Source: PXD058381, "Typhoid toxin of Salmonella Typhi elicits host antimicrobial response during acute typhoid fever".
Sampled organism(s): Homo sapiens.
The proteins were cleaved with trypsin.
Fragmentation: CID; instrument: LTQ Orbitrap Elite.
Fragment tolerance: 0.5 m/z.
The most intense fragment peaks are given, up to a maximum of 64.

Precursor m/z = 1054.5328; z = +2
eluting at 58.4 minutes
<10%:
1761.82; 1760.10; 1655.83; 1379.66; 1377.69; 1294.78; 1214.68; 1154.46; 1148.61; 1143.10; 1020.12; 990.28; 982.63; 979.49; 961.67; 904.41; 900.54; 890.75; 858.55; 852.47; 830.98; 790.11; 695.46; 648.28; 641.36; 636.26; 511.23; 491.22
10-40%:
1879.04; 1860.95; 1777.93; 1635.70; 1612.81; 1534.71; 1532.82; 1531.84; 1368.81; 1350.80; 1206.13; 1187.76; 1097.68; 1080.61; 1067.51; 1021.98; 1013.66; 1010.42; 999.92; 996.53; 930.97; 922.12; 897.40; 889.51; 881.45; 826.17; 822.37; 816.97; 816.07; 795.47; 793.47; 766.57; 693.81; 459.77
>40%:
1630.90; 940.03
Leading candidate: EVKVEKPTADAEAYVFTPN
Confidence: 0.99
Alternatives: none
PTMs: none | Formula: C95H146N22O32 | Calculated monoisotopic mass: 2107.0474 Da | Bond coverage: 8 of 18 | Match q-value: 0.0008 | Protein: Complement C1s subcomponent (C1S, P09871) | Position in protein: 597-615 | Organism: Homo sapiens | Neutral mass: 2107.051 Da | Termini: one end was not made by the enzyme | Residues the ladder does not order: V2-A9, A11-A13, P18-N19
Peak identities: {"990.28": "y18++", "982.63": "b9", "1097.68": "b10", "1368.81": "b13", "1531.84": "b14", "766.57": "b14++", "1630.90": "b15", "816.07": "b15++", "1777.93": "b16", "889.51": "b16++", "1879.04": "b17", "940.03": "b17++", "1377.69": "y13-H2O", "695.46": "b6-H2O", "1080.61": "b10-NH3", "1350.80": "b13-H2O", "1612.81": "b15-H2O", "1860.95": "b17-H2O", "793.47": "b7-NH3 or y7-H2O", "1532.82": "b14 isotope"}